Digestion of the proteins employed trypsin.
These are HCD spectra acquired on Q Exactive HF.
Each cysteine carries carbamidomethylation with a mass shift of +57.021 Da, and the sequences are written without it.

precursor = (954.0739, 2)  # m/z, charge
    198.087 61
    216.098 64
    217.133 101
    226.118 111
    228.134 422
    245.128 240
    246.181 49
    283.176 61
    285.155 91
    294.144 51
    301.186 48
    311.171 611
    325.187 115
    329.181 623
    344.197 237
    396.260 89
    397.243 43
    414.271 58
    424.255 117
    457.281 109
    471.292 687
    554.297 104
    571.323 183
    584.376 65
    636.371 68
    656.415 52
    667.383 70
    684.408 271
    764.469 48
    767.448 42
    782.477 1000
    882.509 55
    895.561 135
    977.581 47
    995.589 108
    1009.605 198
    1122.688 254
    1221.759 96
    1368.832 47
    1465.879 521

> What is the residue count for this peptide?
It contains 17 residues.

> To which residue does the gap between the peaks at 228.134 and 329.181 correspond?
It works out to 101.047, which fits threonine (T) (residue mass 101.048).

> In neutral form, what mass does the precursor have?
Neutral mass: 1906.133 Da; formula: (m/z − 1.00728) × 2.

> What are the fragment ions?
246.181 y2, 471.292 y4, 584.376 y5, 782.477 y7, 895.561 y8, 1009.605 y9, 1122.688 y10, 1221.759 y11, 1368.832 y12, 1465.879 y13, 228.134 b2, 329.181 b3, 764.469 y7-H2O, 311.171 b3-H2O, 424.255 b4-H2O, 767.448 b7-H2O, 301.186 a3, 198.087 internal NT-H2O, 216.098 internal NT, 217.133 internal PF-CO, 226.118 internal PQ, 245.128 internal PF, 325.187 internal NIP, 344.197 internal PFV, 457.281 internal LPFV, 571.323 internal PFVLN, 636.371 internal PTLPQV, 684.408 internal PFVLNI

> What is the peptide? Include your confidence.
LNTLPFVLNIPTLPQVK [99%]

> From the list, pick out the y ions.
y2, y4, y5, y7, y8, y9, y10, y11, y12 and y13.